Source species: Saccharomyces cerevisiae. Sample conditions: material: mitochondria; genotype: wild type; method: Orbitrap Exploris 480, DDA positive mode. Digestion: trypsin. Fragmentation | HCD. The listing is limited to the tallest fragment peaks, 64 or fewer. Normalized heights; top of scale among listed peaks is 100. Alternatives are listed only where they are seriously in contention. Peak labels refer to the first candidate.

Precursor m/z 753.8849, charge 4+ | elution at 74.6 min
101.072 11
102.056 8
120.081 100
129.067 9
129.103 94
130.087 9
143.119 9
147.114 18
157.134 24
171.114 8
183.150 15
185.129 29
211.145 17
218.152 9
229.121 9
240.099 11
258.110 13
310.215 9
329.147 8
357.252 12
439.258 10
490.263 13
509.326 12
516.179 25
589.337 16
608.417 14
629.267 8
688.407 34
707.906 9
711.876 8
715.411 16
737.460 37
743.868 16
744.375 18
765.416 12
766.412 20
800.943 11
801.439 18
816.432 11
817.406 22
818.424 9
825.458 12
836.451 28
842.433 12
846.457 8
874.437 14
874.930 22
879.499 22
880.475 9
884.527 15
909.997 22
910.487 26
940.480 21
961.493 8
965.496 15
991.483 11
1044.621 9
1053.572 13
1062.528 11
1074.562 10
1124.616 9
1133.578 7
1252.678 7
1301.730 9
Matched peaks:
- imm Q, 101.072
- imm E, 102.056
- imm F, 120.081
- y1-H2O, 129.103
- y1-NH3, 130.087
- a2, 143.119
- y1, 147.114
- b2, 171.114
- y2, 218.152
- int(PIV), 310.215
- int(PIVE), 439.258
- y5, 490.263
- y6, 589.337
- b6, 608.417
- y7, 688.407
- y14-CH4SO²⁺, 711.876
- b7, 737.460
- y14²⁺, 743.868
- y14²⁺ M+1, 744.375
- y15²⁺, 817.406
- y8, 825.458
- y16-CH4SO²⁺, 842.433
- y16²⁺, 874.437
- b8, 884.527
- y9, 940.480
- y18²⁺, 991.483
- y10, 1053.572
- y11, 1124.616
- y12, 1252.678
Ranking: {"GLKPIVEFM(ox)SFNFSM(ox)QAIDHVVNSAAK": "99%"}
Chemical formula: C135H210N34O40S2
Backbone bonds with an ion: 18 of 26
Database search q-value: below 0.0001
From protein: Pyruvate dehydrogenase E1 component subunit beta, mitochondrial (PDB1, P32473)
Location: 109-135
Neutral mass: 3011.510 Da
Order not shown by the fragments: G1-L2, K3-V6, S10-F11, S14-M15, N23-A25